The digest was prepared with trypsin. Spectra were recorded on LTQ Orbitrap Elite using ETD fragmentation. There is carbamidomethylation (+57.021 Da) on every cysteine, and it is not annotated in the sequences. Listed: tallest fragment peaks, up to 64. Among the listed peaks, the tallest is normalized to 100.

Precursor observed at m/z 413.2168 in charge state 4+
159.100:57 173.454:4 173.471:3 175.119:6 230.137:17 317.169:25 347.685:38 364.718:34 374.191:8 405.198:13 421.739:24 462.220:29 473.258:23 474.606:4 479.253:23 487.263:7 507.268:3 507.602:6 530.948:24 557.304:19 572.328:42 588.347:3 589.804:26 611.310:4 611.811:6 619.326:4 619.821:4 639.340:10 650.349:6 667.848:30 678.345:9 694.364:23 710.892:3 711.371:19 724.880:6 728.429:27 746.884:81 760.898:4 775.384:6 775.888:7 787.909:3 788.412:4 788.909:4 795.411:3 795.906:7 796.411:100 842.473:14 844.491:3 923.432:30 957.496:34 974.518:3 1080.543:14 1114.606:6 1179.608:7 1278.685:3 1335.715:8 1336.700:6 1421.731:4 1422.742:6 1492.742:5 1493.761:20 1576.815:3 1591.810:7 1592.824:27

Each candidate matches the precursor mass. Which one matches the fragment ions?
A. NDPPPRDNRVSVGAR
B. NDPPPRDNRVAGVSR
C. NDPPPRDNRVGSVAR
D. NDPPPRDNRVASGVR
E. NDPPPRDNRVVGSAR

E = NDPPPRDNRVVGSAR.

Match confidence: 0.99
Annotated peaks: {"746.88": "c14++", "159.10": "z1", "572.33": "z6", "347.69": "c6++", "957.50": "z9", "364.72": "z7++", "667.85": "c12++", "923.43": "c8", "462.22": "c8++", "728.43": "z7", "589.80": "c10++", "317.17": "z3", "421.74": "z8++", "473.26": "z5", "479.25": "z9++", "694.36": "c6", "557.30": "z10++", "711.37": "c13++", "230.14": "z2", "842.47": "z8", "405.20": "c7++", "639.34": "c11++", "374.19": "z4", "1422.74": "c13 M+1", "507.60": "z14+++ M+1", "1114.61": "z10+H", "175.12": "y1", "1421.73": "c13", "507.27": "z14+++", "588.35": "y6"}